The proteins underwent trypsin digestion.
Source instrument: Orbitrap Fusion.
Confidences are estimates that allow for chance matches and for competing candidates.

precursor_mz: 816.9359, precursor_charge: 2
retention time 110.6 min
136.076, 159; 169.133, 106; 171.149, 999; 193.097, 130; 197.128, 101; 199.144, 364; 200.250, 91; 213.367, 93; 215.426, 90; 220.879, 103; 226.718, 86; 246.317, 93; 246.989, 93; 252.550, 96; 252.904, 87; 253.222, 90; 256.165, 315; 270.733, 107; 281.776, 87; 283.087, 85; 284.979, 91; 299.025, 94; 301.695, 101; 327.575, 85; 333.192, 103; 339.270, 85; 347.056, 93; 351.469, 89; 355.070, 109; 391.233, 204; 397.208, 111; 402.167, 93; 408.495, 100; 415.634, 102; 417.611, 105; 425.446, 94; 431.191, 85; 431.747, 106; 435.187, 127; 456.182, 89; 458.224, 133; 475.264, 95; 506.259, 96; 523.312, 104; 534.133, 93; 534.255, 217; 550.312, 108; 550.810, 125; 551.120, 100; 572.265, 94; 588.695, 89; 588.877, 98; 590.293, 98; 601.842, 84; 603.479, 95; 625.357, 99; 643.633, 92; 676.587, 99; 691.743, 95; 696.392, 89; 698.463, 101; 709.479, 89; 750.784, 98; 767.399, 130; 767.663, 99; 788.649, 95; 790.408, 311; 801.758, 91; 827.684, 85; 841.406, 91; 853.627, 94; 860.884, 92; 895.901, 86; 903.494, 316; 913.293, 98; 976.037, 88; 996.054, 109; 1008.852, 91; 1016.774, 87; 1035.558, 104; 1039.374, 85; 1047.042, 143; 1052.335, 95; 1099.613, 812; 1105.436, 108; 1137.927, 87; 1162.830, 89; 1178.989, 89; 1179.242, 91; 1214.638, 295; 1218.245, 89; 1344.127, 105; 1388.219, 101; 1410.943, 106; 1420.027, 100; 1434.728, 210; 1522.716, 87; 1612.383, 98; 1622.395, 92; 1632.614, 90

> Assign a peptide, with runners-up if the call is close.
- VVGYDPVLSLDAAWK (confidence 99%)

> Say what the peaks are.
333.192: y2
475.264: y4
590.293: y5
790.408: y7
903.494: y8
1099.613: y10
550.312: y10^2+
1214.638: y11
1434.728: y13
767.399: y14^2+
199.144: b2
256.165: b3
534.255: b5
171.149: a2
506.259: a5
435.187: VGYD internal
625.357: PVLSLD internal
136.076: imm. Y
550.810: y10^2+ M+1

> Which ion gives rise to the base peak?
Ion: a2. m/z: 171.149. Corresponds to the first 2 residues (VV), charge 1+, minus CO.

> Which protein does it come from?
Phosphoglycerate dehydrogenase (CHLRE_07g344550v5, A0A2K3DKU5), residues 259 to 273 (shared; other genes: 1).